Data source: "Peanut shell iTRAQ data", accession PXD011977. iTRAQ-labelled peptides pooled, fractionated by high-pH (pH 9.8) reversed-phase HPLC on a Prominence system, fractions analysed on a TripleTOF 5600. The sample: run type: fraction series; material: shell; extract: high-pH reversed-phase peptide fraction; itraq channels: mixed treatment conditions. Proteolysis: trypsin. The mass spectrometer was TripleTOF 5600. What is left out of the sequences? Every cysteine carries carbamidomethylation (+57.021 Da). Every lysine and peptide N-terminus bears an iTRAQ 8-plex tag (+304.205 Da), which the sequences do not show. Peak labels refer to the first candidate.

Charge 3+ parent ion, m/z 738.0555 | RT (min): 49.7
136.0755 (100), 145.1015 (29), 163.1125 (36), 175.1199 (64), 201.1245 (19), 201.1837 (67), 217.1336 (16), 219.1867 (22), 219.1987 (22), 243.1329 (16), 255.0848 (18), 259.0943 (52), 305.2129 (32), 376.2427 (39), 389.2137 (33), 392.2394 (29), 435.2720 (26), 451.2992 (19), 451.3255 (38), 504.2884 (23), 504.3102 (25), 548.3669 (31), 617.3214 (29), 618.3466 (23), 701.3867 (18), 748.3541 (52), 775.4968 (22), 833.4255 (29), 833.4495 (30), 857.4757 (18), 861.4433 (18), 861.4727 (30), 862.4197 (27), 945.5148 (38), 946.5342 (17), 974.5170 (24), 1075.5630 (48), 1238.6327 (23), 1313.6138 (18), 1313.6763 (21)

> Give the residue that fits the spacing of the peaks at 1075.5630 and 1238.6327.
The interval measures 163.0697 and matches tyrosine (Y), residue mass 163.0633.

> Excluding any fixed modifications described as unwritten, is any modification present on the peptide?
No, nothing to report.

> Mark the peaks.
m/z 175.1199: y(1)
m/z 389.2137: y(3)
m/z 617.3214: y(5)
m/z 748.3541: y(6)
m/z 861.4433: y(7)
m/z 974.5170: y(8)
m/z 376.2427: b(1)
m/z 504.3102: b(2)
m/z 618.3466: b(3)
m/z 833.4495: b(5)
m/z 946.5342: b(6)
m/z 1075.5630: b(7)
m/z 1238.6327: b(8)
m/z 701.3867: b(4)-18
m/z 243.1329: int. LE
m/z 136.0755: Y immonium
m/z 305.2129: whole tag

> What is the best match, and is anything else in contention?
AQNTNLEYLLMLDVDR [near certain]